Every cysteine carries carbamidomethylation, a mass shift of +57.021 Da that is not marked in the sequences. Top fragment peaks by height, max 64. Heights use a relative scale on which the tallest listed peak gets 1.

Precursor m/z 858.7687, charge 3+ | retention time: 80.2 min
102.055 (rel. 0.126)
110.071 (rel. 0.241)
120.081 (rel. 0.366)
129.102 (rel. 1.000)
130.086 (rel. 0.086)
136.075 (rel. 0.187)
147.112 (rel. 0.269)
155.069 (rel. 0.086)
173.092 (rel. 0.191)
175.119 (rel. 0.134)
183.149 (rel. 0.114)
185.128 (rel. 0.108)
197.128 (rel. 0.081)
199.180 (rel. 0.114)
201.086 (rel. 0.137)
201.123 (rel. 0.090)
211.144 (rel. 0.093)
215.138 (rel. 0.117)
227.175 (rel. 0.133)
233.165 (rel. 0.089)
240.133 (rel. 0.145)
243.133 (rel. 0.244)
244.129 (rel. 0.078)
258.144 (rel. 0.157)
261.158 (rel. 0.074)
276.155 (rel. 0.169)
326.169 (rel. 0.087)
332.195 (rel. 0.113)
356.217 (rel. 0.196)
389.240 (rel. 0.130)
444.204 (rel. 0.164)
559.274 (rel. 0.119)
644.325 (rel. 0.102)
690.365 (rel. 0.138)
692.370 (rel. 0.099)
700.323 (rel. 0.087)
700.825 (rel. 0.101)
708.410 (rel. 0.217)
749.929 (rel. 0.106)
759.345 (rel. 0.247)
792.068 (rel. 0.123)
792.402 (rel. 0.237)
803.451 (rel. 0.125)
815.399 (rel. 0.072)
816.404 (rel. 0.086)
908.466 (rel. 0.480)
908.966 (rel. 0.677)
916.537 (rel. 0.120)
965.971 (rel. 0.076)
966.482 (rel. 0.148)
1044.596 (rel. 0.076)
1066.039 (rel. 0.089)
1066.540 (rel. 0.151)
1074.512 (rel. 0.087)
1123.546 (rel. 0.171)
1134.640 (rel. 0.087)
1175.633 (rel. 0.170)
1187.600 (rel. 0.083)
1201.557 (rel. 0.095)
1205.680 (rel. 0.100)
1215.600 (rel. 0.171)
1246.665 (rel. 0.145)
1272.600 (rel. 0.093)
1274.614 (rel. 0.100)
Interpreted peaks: 129.102 y1-H2O, 908.966 y16(2+) iso1, 908.466 y16(2+), 120.081 immonium F, 147.112 y1, 759.345 b7, 243.133 int. EI, 110.071 immonium H, 792.402 y21(3+) iso1, 173.092 a2, 1123.546 y20(2+), 1175.633 y10, 276.155 y2, 444.204 b4, 258.144 y2-H2O, 1066.540 y19(2+) iso1, 1246.665 y11, 690.365 y6, 201.086 b2, 227.175 int. LL, 389.240 y3, 102.055 immonium E, 803.451 y7, 792.068 y21(3+), 916.537 y8, 215.138 int. LT, 199.180 int. LL-CO, 644.325 b6, 700.825 b13(2+) iso1, 692.370 y12(2+), 201.123 int. SL, 1066.039 y19(2+), 700.323 b13(2+), 326.169 int. LDP, 130.086 y1-NH3, 1187.600 y21(2+), 197.128 int. LT-H2O, 244.129 int. KD, 965.971 y17(2+), 1044.596 y9
Peptide call: AEKDSLDPSFTHAMQLLTAEIEK 99%
Elemental formula: C112H180N28O39S; Calculated mass: 2573.2683 Da; Error: +6.2 ppm; Share of listed intensity explained: 73%; Species: Homo sapiens; Neutral mass: 2573.284 Da; Termini: one end was not made by the enzyme; Residues whose order the peaks leave open: A1-E2, S5-L6, P8-T11, T18-E20

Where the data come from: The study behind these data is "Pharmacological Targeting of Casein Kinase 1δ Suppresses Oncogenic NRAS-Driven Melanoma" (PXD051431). Species sampled: Homo sapiens. Sample conditions: material: cells; treatment: bait: FLAG-S-USP46; extract: tandem affinity purification (anti-FLAG then S-protein). Protease: trypsin. How were the spectra acquired? On Q Exactive, using HCD.